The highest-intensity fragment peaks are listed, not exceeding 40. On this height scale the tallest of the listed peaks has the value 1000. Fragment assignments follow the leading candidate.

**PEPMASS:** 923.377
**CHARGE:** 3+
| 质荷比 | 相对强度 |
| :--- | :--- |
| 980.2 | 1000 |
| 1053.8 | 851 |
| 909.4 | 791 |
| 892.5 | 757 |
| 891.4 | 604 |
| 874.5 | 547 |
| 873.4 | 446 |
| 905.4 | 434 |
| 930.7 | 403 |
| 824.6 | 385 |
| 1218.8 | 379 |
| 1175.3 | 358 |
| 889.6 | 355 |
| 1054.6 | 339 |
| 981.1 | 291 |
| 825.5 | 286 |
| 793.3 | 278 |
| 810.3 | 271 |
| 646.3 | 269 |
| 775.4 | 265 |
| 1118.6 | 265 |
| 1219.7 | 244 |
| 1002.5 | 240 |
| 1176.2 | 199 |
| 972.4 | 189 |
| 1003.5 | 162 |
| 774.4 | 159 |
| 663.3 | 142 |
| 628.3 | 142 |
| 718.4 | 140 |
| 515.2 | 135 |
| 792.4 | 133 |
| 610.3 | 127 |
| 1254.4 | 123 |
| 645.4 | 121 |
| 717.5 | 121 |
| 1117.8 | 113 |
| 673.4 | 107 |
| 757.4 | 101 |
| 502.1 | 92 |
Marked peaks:
* 1002.5 = y8
* 502.1 = y8^2
* 673.4 = y11^2
* 774.4 = y13^2
* 824.6 = y14^2
* 930.7 = y16^2
* 980.2 = y17^2
* 1053.8 = y18^2
* 1117.8 = y19^2
* 1175.3 = y20^2
* 1218.8 = y21^2
* 1254.4 = y22^2
* 663.3 = b7
* 810.3 = b8
* 909.4 = b9
* 645.4 = b7-18
* 792.4 = b8-18
* 793.3 = b8-17
* 891.4 = b9-18
* 892.5 = b9-17
* 1003.5 = y8 13C
Assignment: SSSASNEFVPNTSDN(deam)NNNSNNHNM(ox)R
How sure: very low
Lower-ranked matches: SSSASNEFVPNTSDNNNNSNNHN(deam)M(ox)R - very low; SSSASNEFVPNTSDNNNNSNN(deam)HNM(ox)R - very low; SSSASNEFVPNTSDNNNNSN(deam)NHNM(ox)R - very low

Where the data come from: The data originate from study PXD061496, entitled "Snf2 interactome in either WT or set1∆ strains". In terms of species, the sample is from Saccharomyces cerevisiae. Sample conditions: material: Snf2-GFP affinity purification; extract: GFP nanobody pull-down, in-gel trypsin digest. The digesting enzyme was trypsin. Mass spectrometer: Orbitrap Fusion. Fragment m/z values are accurate only to about 0.5.